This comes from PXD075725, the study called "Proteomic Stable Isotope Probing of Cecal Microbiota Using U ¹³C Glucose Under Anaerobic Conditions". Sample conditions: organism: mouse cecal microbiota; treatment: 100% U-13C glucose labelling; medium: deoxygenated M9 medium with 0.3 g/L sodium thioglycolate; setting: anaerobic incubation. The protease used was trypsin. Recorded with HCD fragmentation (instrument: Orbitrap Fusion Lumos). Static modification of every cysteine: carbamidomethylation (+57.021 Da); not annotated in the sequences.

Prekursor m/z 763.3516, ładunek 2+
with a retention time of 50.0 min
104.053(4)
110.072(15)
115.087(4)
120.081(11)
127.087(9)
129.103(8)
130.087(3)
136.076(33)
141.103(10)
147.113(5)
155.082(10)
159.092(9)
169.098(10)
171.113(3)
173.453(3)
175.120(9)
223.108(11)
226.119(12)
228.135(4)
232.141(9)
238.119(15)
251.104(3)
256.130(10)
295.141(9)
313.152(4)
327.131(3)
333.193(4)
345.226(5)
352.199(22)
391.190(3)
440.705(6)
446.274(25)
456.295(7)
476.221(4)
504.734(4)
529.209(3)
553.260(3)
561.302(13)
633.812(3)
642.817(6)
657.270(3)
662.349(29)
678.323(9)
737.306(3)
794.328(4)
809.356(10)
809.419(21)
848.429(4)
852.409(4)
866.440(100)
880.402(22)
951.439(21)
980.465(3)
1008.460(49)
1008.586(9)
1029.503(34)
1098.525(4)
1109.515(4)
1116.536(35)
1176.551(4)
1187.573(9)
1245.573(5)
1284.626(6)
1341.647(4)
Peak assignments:
136.076  immonium Y
159.092  immonium W
129.103  y1-18
147.113  y1
333.193  y2
130.087  y1-17
Potential peptides: {"GEDWDKAVEYWK": "60%"}
Observed mass: 1524.689 Da